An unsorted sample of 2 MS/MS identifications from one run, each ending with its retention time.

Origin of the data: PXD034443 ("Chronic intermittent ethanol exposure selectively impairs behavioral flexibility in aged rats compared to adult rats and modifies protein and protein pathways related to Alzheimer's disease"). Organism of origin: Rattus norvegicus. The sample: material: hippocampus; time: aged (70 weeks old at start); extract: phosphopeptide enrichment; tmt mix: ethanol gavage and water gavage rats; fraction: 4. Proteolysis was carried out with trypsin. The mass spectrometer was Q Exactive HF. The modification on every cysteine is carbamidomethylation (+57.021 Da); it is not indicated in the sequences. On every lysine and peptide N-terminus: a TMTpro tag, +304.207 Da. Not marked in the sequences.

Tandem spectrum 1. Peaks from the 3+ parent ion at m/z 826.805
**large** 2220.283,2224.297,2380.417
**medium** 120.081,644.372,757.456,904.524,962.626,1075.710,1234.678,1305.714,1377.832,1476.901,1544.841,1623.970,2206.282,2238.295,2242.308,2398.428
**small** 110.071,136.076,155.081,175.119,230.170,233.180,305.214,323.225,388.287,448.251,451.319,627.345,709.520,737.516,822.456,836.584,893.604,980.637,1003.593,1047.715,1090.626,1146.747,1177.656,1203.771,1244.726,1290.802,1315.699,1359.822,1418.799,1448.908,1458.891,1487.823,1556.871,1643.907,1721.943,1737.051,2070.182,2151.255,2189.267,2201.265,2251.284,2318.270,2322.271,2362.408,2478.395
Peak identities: 175.119 y1 +R | 448.251 y4 +SVS | 644.372 y6 +PV | 757.456 y7 +L | 904.524 y8 +F | 1003.593 y9 +V | 1090.626 y10 +S | 1177.656 y11 +S | 1234.678 y12 +G | 1305.714 y13 +A | 1418.799 y14 +L | 737.516 b1 +K | 836.584 b2 +V | 893.604 b3 +G | 1244.726 b6 +S(ph)LA | 1721.943 b11 | 627.345 y6-NH3 | 1487.823 y15-H3PO4 | 1544.841 y16-H3PO4 | 1643.907 y17-H3PO4 | 822.456 y17-H3PO4++ | 962.626 b4-H3PO4 | 1075.710 b5-H3PO4 | 1146.747 b6-H3PO4 | 1203.771 b7-H3PO4 | 1290.802 b8-H3PO4 | 1377.832 b9-H3PO4 | 1476.901 b10-H3PO4 | 1556.871 b10-H2O | 1623.970 b11-H3PO4 | 1737.051 b12-H3PO4 | 709.520 a1 | 2478.395 p | 120.081 imm. F | 305.214 tag ion
Best match: KVGS(ph)LAGSSVFLPVSVSR - 99%
tR = 104.5 min

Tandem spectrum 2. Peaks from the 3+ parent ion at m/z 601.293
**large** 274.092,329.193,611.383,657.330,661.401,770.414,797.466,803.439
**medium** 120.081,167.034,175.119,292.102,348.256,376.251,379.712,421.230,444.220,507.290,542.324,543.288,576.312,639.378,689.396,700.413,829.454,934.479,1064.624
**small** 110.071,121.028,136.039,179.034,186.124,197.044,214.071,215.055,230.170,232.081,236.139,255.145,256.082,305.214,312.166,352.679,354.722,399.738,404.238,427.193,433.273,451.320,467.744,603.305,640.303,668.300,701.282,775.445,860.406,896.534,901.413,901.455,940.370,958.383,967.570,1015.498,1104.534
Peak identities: 175.119 y1 +R | 329.193 y3 +GP | 444.220 y4 +D | 543.288 y5 +V | 657.330 y6 +N | 770.414 y7 +L | 901.455 y8 +M | 1015.498 y9 +N | 376.251 b1 +A | 507.290 b2 +M | 901.413 b5 +S(ph)LN | 255.145 y2-NH3 | 312.166 y3-NH3 | 427.193 y4-NH3 | 640.303 y6-NH3 | 576.312 b3-H3PO4 | 689.396 b4-H3PO4 | 803.439 b5-H3PO4 | 934.479 b6-H3PO4 | 348.256 a1 | 305.214 tag ion
Best match: AMS(ph)LNMLNVDGPR - 99%
tR = 106.5 min